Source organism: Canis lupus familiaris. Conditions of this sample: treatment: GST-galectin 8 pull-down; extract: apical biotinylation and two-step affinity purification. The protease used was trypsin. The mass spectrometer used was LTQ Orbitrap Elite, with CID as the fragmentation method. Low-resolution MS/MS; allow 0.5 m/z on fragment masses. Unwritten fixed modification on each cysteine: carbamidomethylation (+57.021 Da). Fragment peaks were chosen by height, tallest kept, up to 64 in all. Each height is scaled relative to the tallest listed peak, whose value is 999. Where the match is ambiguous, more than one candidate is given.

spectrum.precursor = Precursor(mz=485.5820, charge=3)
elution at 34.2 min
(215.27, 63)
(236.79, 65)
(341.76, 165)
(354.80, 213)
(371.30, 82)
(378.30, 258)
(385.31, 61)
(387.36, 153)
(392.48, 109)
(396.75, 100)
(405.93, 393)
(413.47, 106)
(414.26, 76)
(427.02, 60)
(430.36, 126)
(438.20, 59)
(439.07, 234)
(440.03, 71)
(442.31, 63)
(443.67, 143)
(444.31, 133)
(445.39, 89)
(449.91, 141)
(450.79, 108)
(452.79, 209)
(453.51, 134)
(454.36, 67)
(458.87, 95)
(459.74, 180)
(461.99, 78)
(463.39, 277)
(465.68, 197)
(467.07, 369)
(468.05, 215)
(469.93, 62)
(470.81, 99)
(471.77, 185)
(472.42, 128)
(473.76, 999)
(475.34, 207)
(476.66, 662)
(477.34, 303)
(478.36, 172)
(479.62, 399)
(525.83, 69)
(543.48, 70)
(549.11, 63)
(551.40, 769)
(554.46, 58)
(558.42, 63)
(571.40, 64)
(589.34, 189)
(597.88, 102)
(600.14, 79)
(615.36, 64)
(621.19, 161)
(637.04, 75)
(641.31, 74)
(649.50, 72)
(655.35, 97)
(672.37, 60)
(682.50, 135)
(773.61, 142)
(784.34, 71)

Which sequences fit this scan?
SRVEAETMYQIK [highly likely]

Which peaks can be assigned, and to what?
y4 at 551.40 | y5 at 682.50 | y5(2+) at 341.76 | y6(2+) at 392.48 | b4 at 472.42 | b4(2+) at 236.79 | b5 at 543.48 | b6 at 672.37 | b7 at 773.61 | b7(2+) at 387.36 | b8(2+) at 452.79 | y3-NH3 at 371.30 | parent-H2O(3+) at 479.62

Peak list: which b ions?
b4, b5, b6, b7 and b8.

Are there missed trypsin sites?
1; cleavage was missed after R2.